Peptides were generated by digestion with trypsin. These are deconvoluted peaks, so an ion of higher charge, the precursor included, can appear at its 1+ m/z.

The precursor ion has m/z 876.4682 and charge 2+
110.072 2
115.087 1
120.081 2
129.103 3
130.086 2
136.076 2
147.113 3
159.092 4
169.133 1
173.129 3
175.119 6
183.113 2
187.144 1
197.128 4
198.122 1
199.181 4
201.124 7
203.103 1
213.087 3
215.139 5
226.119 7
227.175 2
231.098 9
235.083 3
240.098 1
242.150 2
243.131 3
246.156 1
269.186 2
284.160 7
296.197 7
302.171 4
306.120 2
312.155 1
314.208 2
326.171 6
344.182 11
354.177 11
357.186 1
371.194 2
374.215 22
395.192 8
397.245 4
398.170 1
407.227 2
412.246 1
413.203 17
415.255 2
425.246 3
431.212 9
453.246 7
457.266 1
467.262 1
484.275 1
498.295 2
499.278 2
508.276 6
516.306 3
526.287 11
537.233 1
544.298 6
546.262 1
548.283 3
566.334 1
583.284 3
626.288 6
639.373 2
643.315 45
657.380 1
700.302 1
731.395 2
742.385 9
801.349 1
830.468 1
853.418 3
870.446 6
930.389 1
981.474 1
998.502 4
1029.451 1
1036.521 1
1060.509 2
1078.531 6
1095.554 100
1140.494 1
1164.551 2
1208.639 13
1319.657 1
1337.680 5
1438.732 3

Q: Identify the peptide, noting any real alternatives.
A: ISLTELPQQVPGDQAR (99%)

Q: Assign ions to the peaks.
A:
169.133  internal VP-CO
173.129  a2
175.119  y1
183.113  b2-H2O
187.144  internal LT-CO
197.128  internal VP
198.122  internal PQ-CO
201.124  b2
203.103  internal TE-CO
213.087  internal TE-H2O
215.139  internal LT
226.119  internal PQ
231.098  internal TE
246.156  y2
284.160  internal SLT-H2O
296.197  b3-H2O
302.171  internal SLT
314.208  b3
326.171  internal LTE-H2O
344.182  internal LTE
354.177  internal PQQ
357.186  y3-NH3
374.215  y3
397.245  b4-H2O
398.170  internal PGDQ
415.255  b4
431.212  internal SLTE
453.246  internal PQQV
457.266  internal LTEL
467.262  internal LPQQ
516.306  a5
526.287  b5-H2O
544.298  b5
546.262  y5
548.283  y10^2+
626.288  y6-NH3
639.373  b6-H2O
643.315  y6
657.380  b6
742.385  y7
853.418  y8-NH3
870.446  y8
981.474  y9-NH3
998.502  y9
1078.531  y10-NH3
1095.554  y10
1208.639  y11
1337.680  y12
1438.732  y13